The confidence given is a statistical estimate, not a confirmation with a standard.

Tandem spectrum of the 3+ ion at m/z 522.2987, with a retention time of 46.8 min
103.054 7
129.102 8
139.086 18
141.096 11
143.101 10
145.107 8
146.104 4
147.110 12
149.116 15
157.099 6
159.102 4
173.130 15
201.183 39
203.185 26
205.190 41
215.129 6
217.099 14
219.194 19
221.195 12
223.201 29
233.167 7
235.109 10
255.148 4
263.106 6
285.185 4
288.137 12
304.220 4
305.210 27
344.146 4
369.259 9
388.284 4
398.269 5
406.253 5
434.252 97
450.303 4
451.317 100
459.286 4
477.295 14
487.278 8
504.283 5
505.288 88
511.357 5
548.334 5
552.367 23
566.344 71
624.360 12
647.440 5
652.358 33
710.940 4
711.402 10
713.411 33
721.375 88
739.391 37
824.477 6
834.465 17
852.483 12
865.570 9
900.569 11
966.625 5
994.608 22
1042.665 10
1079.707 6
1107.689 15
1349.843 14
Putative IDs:
1. [iTRAQ8plex]-EAFSLFDK[iTRAQ8plex]: firm, 99%
Mods: an iTRAQ 8-plex tag on the N-terminus and an iTRAQ 8-plex tag on K8 | Elemental formula: C59[13C]14H113N15[15N]2O20 | Calculated mass: 1563.8758 Da | Precursor error: -1.0 ppm | Explained intensity: 54% | Backbone bonds with an ion: 7 of 7 | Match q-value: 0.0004 | Measured neutral mass: 1563.874 Da | Residues the ladder does not order: none
Identified fragments: y1 (451.317), b1 (434.252), b4-H2O (721.375), b2 (505.288), y2 (566.344), b4 (739.391), y3 (713.411), b3 (652.358), cleaved tag (305.210), b5-H2O (834.465), a2 (477.295), a3 (624.360), b2-H2O (487.278), y2-H2O (548.334)

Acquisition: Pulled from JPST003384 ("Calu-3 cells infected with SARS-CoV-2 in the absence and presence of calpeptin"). organism=Homo sapiens. Sample conditions: strain: Calu-3; material: cells. Enzymatic digestion was performed using trypsin. The mass spectrometer was TripleTOF 5600.